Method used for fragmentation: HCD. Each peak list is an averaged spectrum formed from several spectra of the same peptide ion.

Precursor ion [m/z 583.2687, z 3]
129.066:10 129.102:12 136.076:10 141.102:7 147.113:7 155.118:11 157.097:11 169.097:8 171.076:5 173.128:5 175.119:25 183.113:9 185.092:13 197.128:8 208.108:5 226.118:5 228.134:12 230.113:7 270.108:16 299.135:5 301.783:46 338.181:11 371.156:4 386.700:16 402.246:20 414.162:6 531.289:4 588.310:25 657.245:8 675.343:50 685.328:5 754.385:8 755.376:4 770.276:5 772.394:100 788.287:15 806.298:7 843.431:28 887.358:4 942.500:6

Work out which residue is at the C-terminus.
Arginine, i.e. R.

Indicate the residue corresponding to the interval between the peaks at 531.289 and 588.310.
The interval measures 57.021 and matches glycine (G), residue mass 57.021.

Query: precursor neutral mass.
1746.784 Da, the result of (m/z minus 1.00728) times 3.

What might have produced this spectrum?
GATSDGADMVAPSGEGAVR [high, 99%]

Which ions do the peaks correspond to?
b2 at 129.066; int(AP-CO) at 141.102; int(PS-CO) at 157.097; int(AP) at 169.097; y1 at 175.119; int(PS) at 185.092; int(GAV) at 228.134; b3 at 230.113; b4-H2O at 299.135; int(PSGE) at 371.156; y8++ at 386.700; y4 at 402.246; b5-H2O at 414.162; y5 at 531.289; y6 at 588.310; b8-H2O at 657.245; y7 at 675.343; y8-H2O at 754.385; y8-H2O 13C at 755.376; y8 at 772.394; b9-H2O at 788.287; b9 at 806.298; y9 at 843.431; b10-H2O at 887.358; y10 at 942.500

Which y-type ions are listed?
y1, y4, y5, y6, y7, y8, y9 and y10.

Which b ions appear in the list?
b2, b3 and b9.